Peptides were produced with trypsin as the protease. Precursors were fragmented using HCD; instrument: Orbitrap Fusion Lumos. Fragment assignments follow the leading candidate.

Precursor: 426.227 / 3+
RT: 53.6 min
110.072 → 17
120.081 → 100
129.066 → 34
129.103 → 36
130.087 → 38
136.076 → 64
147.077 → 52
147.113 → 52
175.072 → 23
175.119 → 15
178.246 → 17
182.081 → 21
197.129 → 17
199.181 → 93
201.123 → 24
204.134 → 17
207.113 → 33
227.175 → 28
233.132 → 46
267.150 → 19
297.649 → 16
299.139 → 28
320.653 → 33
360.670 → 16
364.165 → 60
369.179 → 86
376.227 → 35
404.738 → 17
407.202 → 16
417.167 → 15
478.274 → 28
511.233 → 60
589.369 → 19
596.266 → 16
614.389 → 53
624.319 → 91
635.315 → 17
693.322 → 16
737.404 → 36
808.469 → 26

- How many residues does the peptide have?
  12 residues in total.

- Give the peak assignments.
  147.113 [y(1) +K], 614.389 [y(6)], 376.227 [y(7)++ +H], 808.469 [y(8) +G], 404.738 [y(8)++], 478.274 [y(9)++ +F], 175.072 [b(2) +SS], 129.103 [y(1)-H2O], 130.087 [y(1)-NH3], 147.077 [a(2)], 110.072 [Imm-H], 120.081 [Imm-F]

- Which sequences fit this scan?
  1) SSFFGHGPSLIK (near certain)
Apparently also in the isolation window: ILIFC[Carbamidomethyl]GK, 2+, precursor 425.75. Ions: 204.134 [y(2)], 227.175 [b(2)], 364.165 [y(3)], 511.233 [y(4)], 624.319 [y(5)], 737.404 [y(6)]